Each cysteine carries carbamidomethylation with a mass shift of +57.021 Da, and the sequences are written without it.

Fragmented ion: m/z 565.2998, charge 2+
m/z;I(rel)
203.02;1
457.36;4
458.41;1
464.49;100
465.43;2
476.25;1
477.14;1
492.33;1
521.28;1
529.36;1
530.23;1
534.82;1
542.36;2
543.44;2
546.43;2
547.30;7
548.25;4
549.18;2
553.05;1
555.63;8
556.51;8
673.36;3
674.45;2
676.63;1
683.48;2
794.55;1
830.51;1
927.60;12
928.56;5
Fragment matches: y3 457.36 | y3 13C 458.41 | y7++ 464.49 | b5-H2O 542.36 | precursor-H2O++ 556.51 | b6 673.36 | y7 927.60 | y7 13C 928.56
Candidate peptides:
- SDPFLIFYK - 99%
Modifications: none
Precursor error: -0.4 ppm
Bonds covered: 2 of 8
Measured neutral mass: 1128.585 Da
Order not fixed by the main ion series: S1-D2, P3-I6, F7-K9

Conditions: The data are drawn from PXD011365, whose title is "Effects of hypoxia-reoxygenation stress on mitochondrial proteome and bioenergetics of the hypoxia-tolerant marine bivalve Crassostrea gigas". Source organism: Magallana gigas. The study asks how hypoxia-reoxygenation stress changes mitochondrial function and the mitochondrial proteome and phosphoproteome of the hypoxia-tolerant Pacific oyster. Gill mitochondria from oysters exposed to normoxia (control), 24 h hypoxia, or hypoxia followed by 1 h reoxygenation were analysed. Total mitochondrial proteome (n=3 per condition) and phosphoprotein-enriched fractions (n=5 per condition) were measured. Sample conditions: material: gill mitochondria; extract: phosphoprotein-enriched mitochondrial proteins. Enzymatic digestion was performed using trypsin. The fragment scans are low resolution (about ±0.5 m/z).